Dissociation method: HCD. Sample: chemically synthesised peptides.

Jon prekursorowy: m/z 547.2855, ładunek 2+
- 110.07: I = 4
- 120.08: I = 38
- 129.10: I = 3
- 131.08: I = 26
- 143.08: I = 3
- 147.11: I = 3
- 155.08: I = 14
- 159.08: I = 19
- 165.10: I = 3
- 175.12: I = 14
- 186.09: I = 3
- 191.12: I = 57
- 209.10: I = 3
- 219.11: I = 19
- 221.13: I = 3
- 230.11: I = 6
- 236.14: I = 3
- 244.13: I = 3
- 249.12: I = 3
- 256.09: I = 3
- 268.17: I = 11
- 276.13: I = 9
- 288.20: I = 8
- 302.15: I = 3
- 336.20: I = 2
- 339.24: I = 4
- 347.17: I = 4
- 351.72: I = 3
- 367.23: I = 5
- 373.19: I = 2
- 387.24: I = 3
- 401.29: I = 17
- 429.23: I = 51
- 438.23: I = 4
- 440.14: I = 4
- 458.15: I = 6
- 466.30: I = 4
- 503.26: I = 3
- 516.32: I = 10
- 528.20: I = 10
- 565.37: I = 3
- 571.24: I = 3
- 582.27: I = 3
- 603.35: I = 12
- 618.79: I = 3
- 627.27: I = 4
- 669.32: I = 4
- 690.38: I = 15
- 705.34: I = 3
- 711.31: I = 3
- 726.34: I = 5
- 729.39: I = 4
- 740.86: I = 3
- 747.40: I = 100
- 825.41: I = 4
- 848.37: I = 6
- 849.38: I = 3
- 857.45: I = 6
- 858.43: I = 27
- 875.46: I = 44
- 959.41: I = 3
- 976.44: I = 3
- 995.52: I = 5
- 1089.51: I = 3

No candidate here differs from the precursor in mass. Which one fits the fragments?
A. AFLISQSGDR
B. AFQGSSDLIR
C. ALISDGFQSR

Answer: B

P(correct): 0.99
Assignments: 120.08 [immonium F], 175.12 [y_1], 186.09 [internal QG], 191.12 [a_2], 219.11 [b_2], 276.13 [internal FQ], 288.20 [y_2], 347.17 [b_3], 401.29 [y_3], 429.23 [y_8-H2O++], 438.23 [y_8++], 503.26 [y_9-NH3++], 516.32 [y_4], 603.35 [y_5], 690.38 [y_6], 729.39 [y_7-H2O], 747.40 [y_7], 857.45 [y_8-H2O], 858.43 [y_8-NH3], 875.46 [y_8]